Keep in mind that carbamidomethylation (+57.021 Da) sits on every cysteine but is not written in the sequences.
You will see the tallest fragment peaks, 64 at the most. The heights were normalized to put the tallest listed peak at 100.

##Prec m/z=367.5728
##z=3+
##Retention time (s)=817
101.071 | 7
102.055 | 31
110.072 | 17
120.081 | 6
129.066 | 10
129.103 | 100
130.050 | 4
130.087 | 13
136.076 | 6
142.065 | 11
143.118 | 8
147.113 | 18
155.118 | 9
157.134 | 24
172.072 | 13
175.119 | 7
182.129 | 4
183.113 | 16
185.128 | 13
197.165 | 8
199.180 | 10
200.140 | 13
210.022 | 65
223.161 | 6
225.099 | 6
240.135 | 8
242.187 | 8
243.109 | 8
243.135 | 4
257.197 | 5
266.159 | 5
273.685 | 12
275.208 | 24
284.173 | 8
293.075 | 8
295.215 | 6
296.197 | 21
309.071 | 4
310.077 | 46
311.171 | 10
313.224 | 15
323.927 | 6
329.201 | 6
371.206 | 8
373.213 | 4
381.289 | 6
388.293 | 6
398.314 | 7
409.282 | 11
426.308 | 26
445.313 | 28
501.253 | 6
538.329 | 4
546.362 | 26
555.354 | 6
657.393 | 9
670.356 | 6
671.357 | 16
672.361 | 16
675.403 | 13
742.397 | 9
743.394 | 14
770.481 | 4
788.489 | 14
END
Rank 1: KALLETGLKK
Est. probability: 0.99
Explained intensity: 51% | Cleavages seen: 8 of 9 | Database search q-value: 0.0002
Peaks accounted for:
102.055 → immonium E
129.103 → y1-18
130.087 → y1-17
147.113 → y1
182.129 → b2-18
183.113 → b2-17
200.140 → b2
223.161 → y4(2+)
257.197 → y2-18
273.685 → y5(2+)
275.208 → y2
295.215 → b3-18
296.197 → b3-17
313.224 → b3
329.201 → y6-18(2+)
388.293 → y3
398.314 → a4
409.282 → b4-17
426.308 → b4
445.313 → y4
538.329 → b5-17
546.362 → y5
555.354 → b5
657.393 → y6-18
675.403 → y6
770.481 → y7-18
788.489 → y7

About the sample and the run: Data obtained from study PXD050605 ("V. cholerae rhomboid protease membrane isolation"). Source organism: Vibrio cholerae O1 biovar El Tor str. N16961. Sample details: strain: N16961; material: membrane fraction; fraction: gel band 10. The sample was digested using trypsin. Measured on Orbitrap Fusion Lumos.